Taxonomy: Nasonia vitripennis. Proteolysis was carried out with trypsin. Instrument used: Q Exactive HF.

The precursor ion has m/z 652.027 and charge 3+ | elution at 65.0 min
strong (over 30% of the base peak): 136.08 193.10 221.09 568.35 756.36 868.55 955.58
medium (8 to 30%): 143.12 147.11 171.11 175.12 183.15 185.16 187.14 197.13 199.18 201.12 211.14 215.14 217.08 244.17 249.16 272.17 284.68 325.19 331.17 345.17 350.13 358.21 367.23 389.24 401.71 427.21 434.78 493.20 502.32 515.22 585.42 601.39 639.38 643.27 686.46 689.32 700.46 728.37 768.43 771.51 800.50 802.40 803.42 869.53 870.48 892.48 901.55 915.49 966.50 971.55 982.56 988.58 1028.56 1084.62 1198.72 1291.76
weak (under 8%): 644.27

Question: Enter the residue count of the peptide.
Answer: 17 residues long.

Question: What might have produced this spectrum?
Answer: {"NREDQLPISTNTALIIR": "secure, 99%"}

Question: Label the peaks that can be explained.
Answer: 756.36 b6, 643.27 b5, 988.58 y9, 1084.62 y10-NH3, 175.12 y1, 728.37 a6, 800.50 y7, 1198.72 y11, 901.55 y8, 585.42 y5, 686.46 y6, 427.21 b7++, 515.22 b4, 971.55 y9-NH3, 966.50 b8
Likely also present: VAPEEHPVLLTEAPLNPK, charge 3, m/z 652.03; its peaks: 147.11 y1, 171.11 b2, 244.17 y2, 358.21 y3, 568.35 y5, 639.38 y6, 768.43 y7, 982.56 y9, 1291.76 y12